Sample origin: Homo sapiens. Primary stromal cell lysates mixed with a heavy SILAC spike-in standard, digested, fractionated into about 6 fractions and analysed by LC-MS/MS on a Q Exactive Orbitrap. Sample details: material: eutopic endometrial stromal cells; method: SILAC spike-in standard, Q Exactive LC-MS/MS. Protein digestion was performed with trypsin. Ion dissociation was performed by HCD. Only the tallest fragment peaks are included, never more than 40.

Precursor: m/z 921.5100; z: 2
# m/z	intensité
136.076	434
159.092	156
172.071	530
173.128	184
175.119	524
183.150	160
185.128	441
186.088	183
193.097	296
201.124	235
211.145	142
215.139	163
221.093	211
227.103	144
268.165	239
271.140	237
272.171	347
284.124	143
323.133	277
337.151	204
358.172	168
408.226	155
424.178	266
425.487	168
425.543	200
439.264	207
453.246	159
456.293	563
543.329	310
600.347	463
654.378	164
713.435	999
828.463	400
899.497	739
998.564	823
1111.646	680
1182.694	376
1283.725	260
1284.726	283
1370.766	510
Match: GNVSLSTAIVADLGSPLAR picked at isotope +1, probability 90%
Chemical formula: C79H137N23O27; Backbone bonds with an ion: 15 of 18; Species: Homo sapiens
Peak labels: 172.07 = b2 | 173.13 = int(SL-CO) | 175.12 = y1 | 183.15 = int(PL-CO) | 185.13 = int(AI) | 201.12 = int(SL) | 211.15 = int(PL) | 271.14 = b3 | 358.17 = b4 | 439.26 = y4-NH3 | 453.25 = b5-H2O | 456.29 = y4 | 543.33 = y5 | 600.35 = y6 | 713.44 = y7 | 828.46 = y8 | 899.50 = y9 | 998.56 = y10 | 1111.65 = y11 | 1182.69 = y12 | 1283.73 = y13 | 1284.73 = y13 isotope | 1370.77 = y14